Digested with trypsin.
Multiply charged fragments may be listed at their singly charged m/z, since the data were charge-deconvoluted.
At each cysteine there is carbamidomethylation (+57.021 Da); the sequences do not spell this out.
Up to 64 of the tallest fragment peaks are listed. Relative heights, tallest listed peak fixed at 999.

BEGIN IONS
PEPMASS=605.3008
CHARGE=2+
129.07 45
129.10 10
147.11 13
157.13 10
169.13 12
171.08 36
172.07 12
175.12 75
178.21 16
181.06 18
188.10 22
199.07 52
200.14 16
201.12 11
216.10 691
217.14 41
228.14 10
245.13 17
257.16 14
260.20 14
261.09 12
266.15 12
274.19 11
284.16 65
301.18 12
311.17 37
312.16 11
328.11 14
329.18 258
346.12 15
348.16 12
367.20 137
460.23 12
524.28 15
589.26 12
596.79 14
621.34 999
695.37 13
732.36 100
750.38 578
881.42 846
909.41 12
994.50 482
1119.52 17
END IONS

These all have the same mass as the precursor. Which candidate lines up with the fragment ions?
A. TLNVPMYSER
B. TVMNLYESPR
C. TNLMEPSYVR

C = TNLMEPSYVR. Count the b and y ions that match: 3 for A, 2 for B and 12 for C.

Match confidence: 99%
Marked peaks:
175.12	y1
188.10	a2
199.07	b2-NH3
200.14	int NL-CO
216.10	b2
217.14	int LM-CO
228.14	int NL
245.13	int LM
257.16	y2-NH3
261.09	int ME
274.19	y2
301.18	a3
311.17	y5++
312.16	b3-NH3
329.18	b3
348.16	int PSY
460.23	b4
524.28	y4
589.26	b5
596.79	prec-NH3++
621.34	y5
732.36	y6-H2O
750.38	y6
881.42	y7
994.50	y8